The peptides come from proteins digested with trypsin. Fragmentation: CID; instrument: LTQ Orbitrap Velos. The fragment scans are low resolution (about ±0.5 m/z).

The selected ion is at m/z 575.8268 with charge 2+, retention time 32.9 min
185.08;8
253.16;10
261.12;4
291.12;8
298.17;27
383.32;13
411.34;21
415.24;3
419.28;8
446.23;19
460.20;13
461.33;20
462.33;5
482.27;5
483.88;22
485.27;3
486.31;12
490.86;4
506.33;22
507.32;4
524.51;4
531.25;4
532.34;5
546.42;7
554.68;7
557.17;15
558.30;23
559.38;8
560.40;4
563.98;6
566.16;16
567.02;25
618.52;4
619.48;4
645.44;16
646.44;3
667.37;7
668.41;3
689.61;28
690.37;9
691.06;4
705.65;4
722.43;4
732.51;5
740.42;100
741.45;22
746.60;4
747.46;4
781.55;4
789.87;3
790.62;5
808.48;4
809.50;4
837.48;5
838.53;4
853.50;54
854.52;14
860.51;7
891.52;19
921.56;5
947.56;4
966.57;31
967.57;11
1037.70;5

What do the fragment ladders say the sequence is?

Precursor m/z = 575.8268, charge = 2+, neutral mass = 1149.639 Da.

Starting from water plus a proton (19.018), the y series reads from the C-terminus:
y(n) 291.12: +272.10 = unidentified residues
y(n) 419.28: +128.16 = K/Q
y(n) 506.33: +87.05 = S
y(n) 740.42: +234.09 = unidentified residues
y(n) 853.50: +113.08 = L/I
y(n) 966.57: +113.07 = L/I
y(n) 1037.70: +71.13 = A
MH+ exceeds the last y ion by 112.95, corresponding to L/I

b ladder, starting at 1.007 for a proton, read from the N-terminus:
b2 185.08: +184.07 = a gap, perhaps A + L/I, or P + S
b3 298.17: +113.09 = L/I
b4 411.34: +113.17 = L/I
b(n) 645.44: +234.10 = unidentified residues
b(n) 732.51: +87.07 = S
b(n) 860.51: +128.00 = K/Q
b(n) 947.56: +87.05 = S
Remainder from the last b ion to MH+ minus water: 185.08 = a gap, perhaps A + N, or G + K/Q

From these steps alone: LALL[234.10]S(K/Q)S[185.08]. L stands for leucine or isoleucine, which have the same mass.

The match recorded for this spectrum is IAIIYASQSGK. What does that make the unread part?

YA weighs 234.100, for the gap of 234.10.
GK weighs 185.116, for the gap of 185.08.
Total: 1149.639 Da calculated, 1149.639 Da from the precursor.

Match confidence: almost certain
Matched peaks: [(185.08, "b2"), (291.12, "y3"), (298.17, "b3"), (383.32, "a4"), (411.34, "b4"), (419.28, "y4"), (483.88, "y9²⁺"), (506.33, "y5"), (507.32, "y5 13C"), (546.42, "a5"), (567.02, "precursor-H2O²⁺"), (645.44, "b6"), (646.44, "b6 13C"), (722.43, "y7-H2O"), (732.51, "b7"), (740.42, "y7"), (741.45, "y7 13C"), (853.50, "y8"), (854.52, "y8 13C"), (860.51, "b8"), (947.56, "b9"), (966.57, "y9"), (967.57, "y9 13C"), (1037.70, "y10")]